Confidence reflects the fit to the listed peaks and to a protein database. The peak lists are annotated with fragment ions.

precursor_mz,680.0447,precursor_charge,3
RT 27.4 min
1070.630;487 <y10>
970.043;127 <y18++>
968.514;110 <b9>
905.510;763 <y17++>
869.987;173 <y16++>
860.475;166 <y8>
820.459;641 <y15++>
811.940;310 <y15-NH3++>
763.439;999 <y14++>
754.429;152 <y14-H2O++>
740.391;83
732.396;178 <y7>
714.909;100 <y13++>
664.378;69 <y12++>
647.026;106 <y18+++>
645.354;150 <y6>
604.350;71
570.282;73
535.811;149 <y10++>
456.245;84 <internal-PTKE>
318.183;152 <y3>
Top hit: VEAVNPTKEPLKSDLVNGK
Estimated confidence: almost certain
PTMs: none
Chemical formula: C89H152N24O30
Calculated mass: 2037.1106 Da
Precursor mass error: +0.8 ppm
Matched intensity: 96%
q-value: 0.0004
Observed mass: 2037.112 Da

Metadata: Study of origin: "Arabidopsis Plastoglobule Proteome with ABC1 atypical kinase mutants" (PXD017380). In terms of species, the sample is from Arabidopsis thaliana. Recorded for this sample: strain: Col-0; time: 2.5 weeks growth; medium: soil, 16 hour photoperiod. The protease here was trypsin. MS used: Q Exactive.